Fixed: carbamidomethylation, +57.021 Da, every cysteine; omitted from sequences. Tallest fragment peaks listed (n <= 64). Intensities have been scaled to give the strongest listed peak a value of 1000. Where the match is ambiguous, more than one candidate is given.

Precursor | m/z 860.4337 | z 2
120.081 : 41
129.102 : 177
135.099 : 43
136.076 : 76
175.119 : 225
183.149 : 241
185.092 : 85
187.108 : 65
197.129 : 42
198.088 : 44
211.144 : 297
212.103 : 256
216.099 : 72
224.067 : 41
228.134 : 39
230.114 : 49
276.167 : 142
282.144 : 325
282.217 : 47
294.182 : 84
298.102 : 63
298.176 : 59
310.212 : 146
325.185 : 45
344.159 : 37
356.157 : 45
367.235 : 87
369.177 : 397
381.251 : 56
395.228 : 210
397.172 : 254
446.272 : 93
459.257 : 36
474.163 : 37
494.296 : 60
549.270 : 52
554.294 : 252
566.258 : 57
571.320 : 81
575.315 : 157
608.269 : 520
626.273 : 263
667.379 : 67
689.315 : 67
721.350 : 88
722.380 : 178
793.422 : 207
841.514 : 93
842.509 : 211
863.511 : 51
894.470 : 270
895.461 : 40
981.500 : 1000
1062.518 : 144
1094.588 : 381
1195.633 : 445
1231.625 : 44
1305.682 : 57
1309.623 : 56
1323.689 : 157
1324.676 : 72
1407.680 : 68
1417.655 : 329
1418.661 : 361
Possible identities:
1. [-17.0265]-QADVQTLSTAFEAVTR (99%)
PTMs: cyclisation to pyroglutamate on the N-terminus
Elemental formula: C74H118N20O27
Precursor mass error: +3.1 ppm
Source protein: Membrane-associated phosphatidylinositol transfer protein 1 (Pitpnm1, O35954)
Position in protein: 450-465
Organism: Mus musculus
Neutral mass: 1718.853 Da
Residues the ladder does not order: Q1-D3, A13-V14
Peaks accounted for:
981.500: y9
608.269: b6-H2O
1195.633: y11
369.177: a4
1094.588: y10
894.470: y8
626.273: b6
212.103: int QT-H2O
397.172: b4
175.119: y1
793.422: y7
722.380: y6
1323.689: y12
575.315: y5
276.167: y2
446.272: y4
721.350: b7-H2O
298.102: b3
1305.682: y12-H2O
230.114: int QT
120.081: imm(F)
228.134: int VQ

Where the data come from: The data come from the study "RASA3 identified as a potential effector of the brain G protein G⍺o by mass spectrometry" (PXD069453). The sample under study is from Mus musculus. Whole brain lysate pretreated with GDP or GTPγS; anti-Gαo or control IgG crosslinked-bead IP; short SDS-PAGE gel plug, in-gel trypsin digestion; nanoACQUITY UPLC C18, Q Exactive Plus DDA HCD. Conditions of this sample: material: whole brain lysate immunoprecipitate; treatment: anti-Gαo IP, GTPγS; dose: 100 µM nucleotide; extract: gel plug in-gel tryptic digest. Digestion: trypsin. MS instrument: Q Exactive Plus | fragmentation: HCD.